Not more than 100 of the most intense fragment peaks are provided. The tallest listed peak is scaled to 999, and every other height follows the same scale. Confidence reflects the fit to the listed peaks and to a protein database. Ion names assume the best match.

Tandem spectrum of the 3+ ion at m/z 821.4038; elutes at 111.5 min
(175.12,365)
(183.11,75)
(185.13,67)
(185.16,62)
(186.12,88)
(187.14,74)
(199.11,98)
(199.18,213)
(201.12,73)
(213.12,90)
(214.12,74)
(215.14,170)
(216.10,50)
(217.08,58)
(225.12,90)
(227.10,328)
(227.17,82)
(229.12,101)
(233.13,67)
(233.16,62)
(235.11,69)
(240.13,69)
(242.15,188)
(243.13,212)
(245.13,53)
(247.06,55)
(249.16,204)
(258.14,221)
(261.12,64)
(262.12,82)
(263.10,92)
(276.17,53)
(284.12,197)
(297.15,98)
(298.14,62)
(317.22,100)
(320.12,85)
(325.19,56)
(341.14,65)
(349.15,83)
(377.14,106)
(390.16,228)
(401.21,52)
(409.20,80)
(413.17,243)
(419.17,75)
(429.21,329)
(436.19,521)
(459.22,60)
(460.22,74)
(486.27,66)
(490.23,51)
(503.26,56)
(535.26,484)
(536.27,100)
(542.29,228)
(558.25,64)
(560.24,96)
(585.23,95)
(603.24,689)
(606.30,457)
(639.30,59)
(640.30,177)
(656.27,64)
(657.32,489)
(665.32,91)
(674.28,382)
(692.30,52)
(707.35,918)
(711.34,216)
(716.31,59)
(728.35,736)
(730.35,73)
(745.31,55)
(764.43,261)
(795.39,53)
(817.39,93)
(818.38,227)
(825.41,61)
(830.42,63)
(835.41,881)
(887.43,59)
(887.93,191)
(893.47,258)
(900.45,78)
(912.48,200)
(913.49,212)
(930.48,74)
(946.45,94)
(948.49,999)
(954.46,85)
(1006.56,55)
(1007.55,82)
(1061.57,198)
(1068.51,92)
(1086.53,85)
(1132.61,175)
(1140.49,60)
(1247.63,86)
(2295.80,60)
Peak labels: 175.12 = y1, 185.13 = int(AI), 199.11 = int(PE-CO), 199.18 = int(IL-CO), 201.12 = int(LD-CO), 227.10 = int(PE), 227.17 = int(IL), 229.12 = int(LD), 235.11 = int(FD-CO), 240.13 = b2-H2O, 242.15 = int(LQ), 258.14 = b2, 262.12 = int(GGF), 263.10 = int(FD), 276.17 = y2, 284.12 = int(DAP), 297.15 = b3-H2O, 298.14 = int(APE), 320.12 = int(GFD), 341.14 = int(PEGG), 377.14 = int(GGFD), 401.21 = a4, 409.20 = y7-H2O 2+, 413.17 = int(DAPE), 419.17 = y3-NH3, 429.21 = b4, 436.19 = y3, 535.26 = y4, 542.29 = b5, 603.24 = int(PEGGFD), 606.30 = y5, 640.30 = b6-NH3, 657.32 = b6, 707.35 = y6, 711.34 = b7-NH3, 728.35 = b7, 817.39 = y7-H2O, 818.38 = y7-NH3, 825.41 = b8, 835.41 = y7, 930.48 = y8-H2O, 948.49 = y8, 954.46 = b9, 1061.57 = y9, 1132.61 = y10
Hits: {"(+57.02)-ISGNLDAPEGGFDAILQTAVC(+57.02)TR": "65%"}

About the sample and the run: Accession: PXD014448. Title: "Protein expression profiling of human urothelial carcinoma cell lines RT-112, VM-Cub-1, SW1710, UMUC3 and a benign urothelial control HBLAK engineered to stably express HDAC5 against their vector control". Sample from Homo sapiens. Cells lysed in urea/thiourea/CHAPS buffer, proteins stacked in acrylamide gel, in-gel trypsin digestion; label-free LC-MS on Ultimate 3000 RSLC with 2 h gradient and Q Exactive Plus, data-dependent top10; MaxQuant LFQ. Conditions of this sample: strain: HBLAK; material: cultured cells; genotype: empty vector control; health: benign urothelial; medium: CnT-Prime epithelial culture medium. The protein sample was treated with trypsin for digestion. The peptide ions were fragmented by HCD.